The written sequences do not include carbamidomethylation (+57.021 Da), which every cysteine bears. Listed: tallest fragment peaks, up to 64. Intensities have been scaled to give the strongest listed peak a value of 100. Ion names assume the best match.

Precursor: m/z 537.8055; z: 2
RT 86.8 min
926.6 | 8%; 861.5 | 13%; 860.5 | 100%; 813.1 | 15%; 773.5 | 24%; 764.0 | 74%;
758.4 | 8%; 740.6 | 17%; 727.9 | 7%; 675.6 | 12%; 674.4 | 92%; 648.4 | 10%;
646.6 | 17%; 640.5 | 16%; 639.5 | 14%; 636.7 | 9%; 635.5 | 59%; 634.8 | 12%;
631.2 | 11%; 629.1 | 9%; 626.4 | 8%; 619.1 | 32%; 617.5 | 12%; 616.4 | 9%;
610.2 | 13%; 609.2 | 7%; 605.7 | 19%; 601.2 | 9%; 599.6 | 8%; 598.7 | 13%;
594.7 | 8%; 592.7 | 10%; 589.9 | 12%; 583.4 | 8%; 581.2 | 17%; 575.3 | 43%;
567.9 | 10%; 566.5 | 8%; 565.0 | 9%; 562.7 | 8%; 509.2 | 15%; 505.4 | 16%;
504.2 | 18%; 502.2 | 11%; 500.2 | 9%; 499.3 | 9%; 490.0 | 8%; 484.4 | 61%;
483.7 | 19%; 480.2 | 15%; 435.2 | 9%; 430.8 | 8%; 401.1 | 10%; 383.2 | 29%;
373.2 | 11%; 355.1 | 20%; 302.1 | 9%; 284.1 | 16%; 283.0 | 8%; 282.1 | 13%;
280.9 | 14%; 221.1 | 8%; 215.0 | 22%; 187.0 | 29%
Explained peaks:
ion	m/z
a2	187.0
b2	215.0
b3-H2O	284.1
b3	302.1
a4	373.2
b4-H2O	383.2
b4	401.1
y8++	430.8
b5	500.2
y5	575.3
y6	674.4
y7	773.5
y8	860.5
y8 isotope	861.5
Putative IDs:
* DVSVVDLTVK | 99%
Modifications: none; Elemental formula: C47H83N11O17; Precursor mass error: -0.4 ppm; Bonds covered: 4 of 9; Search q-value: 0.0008; Peptide ends: one end was not made by the enzyme; Residues the ladder does not order: D1-V2, D6-K10

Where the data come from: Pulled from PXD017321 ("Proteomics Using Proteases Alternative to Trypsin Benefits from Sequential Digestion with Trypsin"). The sample under study is from Schizosaccharomyces pombe OY26. Experimental condition: strain: oy26; material: whole cell lysate; extract: in-gel digest with AspN. Protease: Asp-N. Instrument: LTQ Orbitrap Elite (fragmentation by CID). The fragment scans are low resolution (about ±0.5 m/z).